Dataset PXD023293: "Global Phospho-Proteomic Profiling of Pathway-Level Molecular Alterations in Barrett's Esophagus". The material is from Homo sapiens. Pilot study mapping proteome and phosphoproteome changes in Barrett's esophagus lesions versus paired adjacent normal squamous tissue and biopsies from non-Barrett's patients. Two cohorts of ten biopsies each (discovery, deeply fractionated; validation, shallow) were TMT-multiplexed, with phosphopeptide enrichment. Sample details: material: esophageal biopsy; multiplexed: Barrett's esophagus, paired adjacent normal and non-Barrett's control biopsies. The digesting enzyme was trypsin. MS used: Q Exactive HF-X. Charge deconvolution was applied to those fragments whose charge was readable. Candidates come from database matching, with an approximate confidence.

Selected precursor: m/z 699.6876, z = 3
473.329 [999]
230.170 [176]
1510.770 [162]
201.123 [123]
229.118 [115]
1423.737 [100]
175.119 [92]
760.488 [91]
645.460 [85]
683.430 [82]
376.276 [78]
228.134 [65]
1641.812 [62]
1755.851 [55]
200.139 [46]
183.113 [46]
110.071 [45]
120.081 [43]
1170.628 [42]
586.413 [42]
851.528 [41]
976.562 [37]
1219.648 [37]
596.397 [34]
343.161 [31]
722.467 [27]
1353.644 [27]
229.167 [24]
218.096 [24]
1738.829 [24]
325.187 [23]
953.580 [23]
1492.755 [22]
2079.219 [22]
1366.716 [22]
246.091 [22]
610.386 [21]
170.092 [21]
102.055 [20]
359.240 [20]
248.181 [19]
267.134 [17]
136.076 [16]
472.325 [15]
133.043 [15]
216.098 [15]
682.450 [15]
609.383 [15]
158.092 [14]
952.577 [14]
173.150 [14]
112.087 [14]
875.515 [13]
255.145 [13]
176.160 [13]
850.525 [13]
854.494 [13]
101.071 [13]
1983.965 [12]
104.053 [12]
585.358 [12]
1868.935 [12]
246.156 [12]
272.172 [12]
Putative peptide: IDINMSGFNETDDLK(tmt)R
Estimated probability: 0.99
Also possible: none
Chemical formula: C86[13C]4H146N23[15N]O31S
Error: -0.1 ppm
Bonds covered: 13 of 15
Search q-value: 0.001
Source protein: Plastin-3 (PLS3, P13797)
Explained peaks: 230.17: tag ion, 1510.77: y11, 201.12: a2, 229.12: b2, 1423.74: y10, 175.12: y1, 760.49: y4, 645.46: y3, 1641.81: y12, 1755.85: y13, 120.08: imm. F, 976.56: y6, 1219.65: y8, 343.16: int. DIN, 1738.83: y13-NH3, 1492.76: y11-H2O, 1366.72: y9, 102.06: imm. E, 158.09: y1-NH3, 112.09: imm. R-NH3, 875.52: y5, 1983.97: y15, 104.05: imm. M, 1868.94: y14